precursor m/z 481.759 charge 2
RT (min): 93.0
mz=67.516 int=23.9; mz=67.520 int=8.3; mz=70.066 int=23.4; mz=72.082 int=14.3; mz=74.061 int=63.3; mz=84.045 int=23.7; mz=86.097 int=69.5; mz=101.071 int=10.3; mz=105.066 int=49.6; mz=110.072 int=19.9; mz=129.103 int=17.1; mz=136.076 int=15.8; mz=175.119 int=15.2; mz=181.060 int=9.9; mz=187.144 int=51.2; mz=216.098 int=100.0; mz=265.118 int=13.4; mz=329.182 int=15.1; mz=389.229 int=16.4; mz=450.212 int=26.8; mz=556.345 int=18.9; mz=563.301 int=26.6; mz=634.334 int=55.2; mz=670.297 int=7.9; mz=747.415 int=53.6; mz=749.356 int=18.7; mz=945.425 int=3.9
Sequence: SQLALGSMR - 99%
PTMs: none
Elemental formula: C39H71N13O13S
Monoisotopic mass: 961.5015 Da
Matched intensity: 51%
Cleavages seen: 5 of 8
From protein: DnaK protein (PP_4849, Q88DH6)
Position in protein: 273-281
Peak assignments: 175.12 y1; 450.21 y4; 563.30 y5; 634.33 y6; 747.42 y7; 216.10 b2; 329.18 b3; 84.05 immonium Q-NH3; 86.10 immonium L/I; 101.07 immonium Q

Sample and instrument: Species of origin: Pseudomonas putida KT2440. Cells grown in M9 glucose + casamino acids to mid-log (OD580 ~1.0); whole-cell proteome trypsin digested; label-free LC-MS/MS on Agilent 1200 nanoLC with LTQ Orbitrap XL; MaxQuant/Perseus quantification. Recorded for this sample: strain: PaW85 (KT2440 isogenic); material: whole cells; genotype: rluA deletion; medium: M9 glucose + casamino acids; time: mid-log phase. Cleaved with trypsin. Spectrometer: LTQ Orbitrap XL.